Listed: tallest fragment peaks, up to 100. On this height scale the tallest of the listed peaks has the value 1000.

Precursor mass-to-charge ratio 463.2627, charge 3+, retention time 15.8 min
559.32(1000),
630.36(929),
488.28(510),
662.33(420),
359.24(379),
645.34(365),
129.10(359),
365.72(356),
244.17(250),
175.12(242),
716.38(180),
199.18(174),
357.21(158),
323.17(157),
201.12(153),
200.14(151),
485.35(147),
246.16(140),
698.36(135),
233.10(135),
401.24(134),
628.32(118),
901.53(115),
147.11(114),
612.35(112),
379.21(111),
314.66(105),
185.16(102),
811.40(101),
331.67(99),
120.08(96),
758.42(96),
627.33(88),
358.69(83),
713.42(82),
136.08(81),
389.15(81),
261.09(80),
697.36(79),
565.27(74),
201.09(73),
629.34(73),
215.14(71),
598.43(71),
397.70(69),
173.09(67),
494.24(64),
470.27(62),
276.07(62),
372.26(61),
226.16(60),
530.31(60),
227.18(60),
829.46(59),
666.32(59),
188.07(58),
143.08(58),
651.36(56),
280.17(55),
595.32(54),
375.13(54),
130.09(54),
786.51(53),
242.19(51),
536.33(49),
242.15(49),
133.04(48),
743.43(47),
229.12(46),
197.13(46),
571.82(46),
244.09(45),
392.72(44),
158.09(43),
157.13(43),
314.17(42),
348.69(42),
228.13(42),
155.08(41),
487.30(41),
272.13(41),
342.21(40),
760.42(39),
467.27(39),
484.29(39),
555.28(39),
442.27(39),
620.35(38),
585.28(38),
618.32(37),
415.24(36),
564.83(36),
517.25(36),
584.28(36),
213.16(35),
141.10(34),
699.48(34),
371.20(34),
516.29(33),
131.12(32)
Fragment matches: y1 175.12, y2 246.16, y3 359.24, y4 488.28, y5 559.32, y5(2+) 280.17, y6 630.36, b2(2+) 129.10, b4 530.31, b5 645.34, b5(2+) 323.17, b6 758.42, b7 829.46, b7(2+) 415.24, b10(2+) 571.82, y1-NH3 158.09, y3-NH3 342.21, y4-H2O 470.27, y6-H2O 612.35, b5-H2O 627.33, b5-NH3 628.32, b5-H2O(2+) 314.17, b5-NH3(2+) 314.66, b6-NH3(2+) 371.20, internal AA 143.08, internal AE-CO 173.09, internal AE 201.09, internal DI-CO 201.12, internal DI 229.12, internal KI 242.19, internal AAE 272.13, internal C(+57.02)D 276.07, internal IC(+57.02)D 389.15, internal KIC(+57.02)D 517.25, imm C(cam) 133.04
Possible peptides:
#1 KKIC(+57.02)DIAAELAR | confident, 99%
Calculated monoisotopic mass: 1386.7653 Da
Bonds covered: 9 of 11
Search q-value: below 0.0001
From protein: Importin-5 (Ipo5, Q8BKC5)
Neutral mass: 1386.766 Da

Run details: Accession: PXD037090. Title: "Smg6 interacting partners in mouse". Organism(s): Mus musculus. Experimental condition: material: chromatoid body from testis; genotype: control (Smg6 floxed, Ngn3-Cre negative); extract: DDX4 immunoprecipitation (chromatoid body isolation). Proteolytic enzyme: trypsin. Acquisition: HCD on LTQ Orbitrap Elite.